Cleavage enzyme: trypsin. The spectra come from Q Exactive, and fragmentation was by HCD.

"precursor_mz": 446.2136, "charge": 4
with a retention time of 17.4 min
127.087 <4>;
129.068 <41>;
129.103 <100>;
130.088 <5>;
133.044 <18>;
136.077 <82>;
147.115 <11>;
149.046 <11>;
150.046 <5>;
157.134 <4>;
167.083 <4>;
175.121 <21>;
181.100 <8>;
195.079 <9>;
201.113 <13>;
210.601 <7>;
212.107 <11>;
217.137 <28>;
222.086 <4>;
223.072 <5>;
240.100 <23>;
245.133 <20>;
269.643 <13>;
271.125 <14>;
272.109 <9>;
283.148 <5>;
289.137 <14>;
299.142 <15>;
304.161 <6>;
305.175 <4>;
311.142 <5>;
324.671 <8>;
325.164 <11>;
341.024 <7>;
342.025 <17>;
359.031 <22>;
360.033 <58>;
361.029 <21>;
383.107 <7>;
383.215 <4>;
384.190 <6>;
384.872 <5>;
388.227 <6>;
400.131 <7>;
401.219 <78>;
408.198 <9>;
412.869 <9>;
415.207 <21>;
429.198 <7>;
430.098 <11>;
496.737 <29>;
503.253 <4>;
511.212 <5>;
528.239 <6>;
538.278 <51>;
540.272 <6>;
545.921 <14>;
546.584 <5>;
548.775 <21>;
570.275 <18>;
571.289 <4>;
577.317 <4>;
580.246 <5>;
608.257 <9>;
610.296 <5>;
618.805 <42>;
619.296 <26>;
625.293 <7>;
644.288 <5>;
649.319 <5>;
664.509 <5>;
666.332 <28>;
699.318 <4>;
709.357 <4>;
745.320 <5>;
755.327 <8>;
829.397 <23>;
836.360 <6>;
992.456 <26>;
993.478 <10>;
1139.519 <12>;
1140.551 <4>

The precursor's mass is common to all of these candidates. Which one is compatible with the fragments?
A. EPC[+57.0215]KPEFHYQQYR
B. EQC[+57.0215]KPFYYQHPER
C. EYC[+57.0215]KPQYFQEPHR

It is B, EQC[+57.0215]KPFYYQHPER.

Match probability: 99%
Peak assignments: 136.077 [immonium Y]; 401.219 [y3]; 538.278 [y4]; 618.805 [y9^2+]; 496.737 [y7^2+]; 666.332 [y5]; 217.137 [internal-PF-CO]; 992.456 [y7]; 240.100 [b2-H2O]; 829.397 [y6]; 175.121 [y1]; 415.207 [y6^2+]; 245.133 [internal-PF]; 570.275 [y8^2+]; 133.044 [immonium C(cam)]; 289.137 [internal-C[+57.0215]K]; 269.643 [y4^2+]; 201.113 [y3^2+]; 1139.519 [y8]; 325.164 [y5-NH3^2+]; 412.869 [y9^3+]; 408.198 [internal-PFY]; 324.671 [y5-H2O^2+]; 400.131 [b3-H2O]; 625.293 [b5-H2O]; 528.239 [b4-H2O]; 304.161 [y2]; 384.190 [y3-NH3]; 649.319 [y5-NH3]; 610.296 [y9-NH3^2+]; 283.148 [internal-FY-CO]; 311.142 [internal-FY]; 699.318 [internal-PFYYQ]; 383.215 [y3-H2O]